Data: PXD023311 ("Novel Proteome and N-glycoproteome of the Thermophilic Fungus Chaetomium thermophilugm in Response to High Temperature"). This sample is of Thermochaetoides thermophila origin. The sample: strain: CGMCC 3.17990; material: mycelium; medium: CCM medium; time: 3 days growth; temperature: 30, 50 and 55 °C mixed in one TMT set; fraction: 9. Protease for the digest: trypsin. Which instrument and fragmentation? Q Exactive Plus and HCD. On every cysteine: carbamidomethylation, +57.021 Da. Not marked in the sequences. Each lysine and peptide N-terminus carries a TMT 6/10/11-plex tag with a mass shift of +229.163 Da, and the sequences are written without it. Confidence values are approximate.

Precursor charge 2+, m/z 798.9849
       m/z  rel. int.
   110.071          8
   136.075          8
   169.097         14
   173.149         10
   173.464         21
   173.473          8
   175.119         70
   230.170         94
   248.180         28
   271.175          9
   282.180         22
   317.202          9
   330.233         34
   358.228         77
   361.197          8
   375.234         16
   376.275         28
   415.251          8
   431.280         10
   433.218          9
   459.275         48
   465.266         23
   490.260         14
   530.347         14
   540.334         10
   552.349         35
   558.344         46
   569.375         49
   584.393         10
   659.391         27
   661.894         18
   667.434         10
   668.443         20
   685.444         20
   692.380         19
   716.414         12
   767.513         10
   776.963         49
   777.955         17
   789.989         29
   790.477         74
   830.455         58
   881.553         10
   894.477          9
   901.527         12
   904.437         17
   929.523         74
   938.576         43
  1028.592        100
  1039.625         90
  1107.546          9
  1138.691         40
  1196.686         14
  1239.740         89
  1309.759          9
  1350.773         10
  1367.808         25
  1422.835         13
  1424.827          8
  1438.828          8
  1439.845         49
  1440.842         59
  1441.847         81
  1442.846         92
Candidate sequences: {"QTVTGNVVPALIR": 0.99}
Modified residues: only the fixed ones | Calculated monoisotopic mass: 1595.9562 Da | Mass error: -0.6 ppm | Explained intensity: 62% | Bond coverage: 11 of 12 | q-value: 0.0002 | Taxon: Chaetomium thermophilum
Fragment annotation:
- b8, 1028.592
- whole tag, 230.170
- y10, 1039.625
- y12, 1239.740
- b1, 358.228
- b7, 929.523
- precursor-NH3++, 790.477
- y1, 175.119
- b6, 830.455
- y5, 569.375
- b2, 459.275
- b3, 558.344
- y9, 938.576
- y11, 1138.691
- y5-NH3, 552.349
- a1, 330.233
- b4, 659.391
- PAL internal, 282.180
- y6, 668.443
- PA internal, 169.097
- b10, 1196.686
- a3, 530.347
- b5, 716.414
- a7, 901.527
- y7, 767.513
- y8, 881.553
- a2, 431.280
- b3-H2O, 540.334
- b11, 1309.759
- y2-NH3, 271.175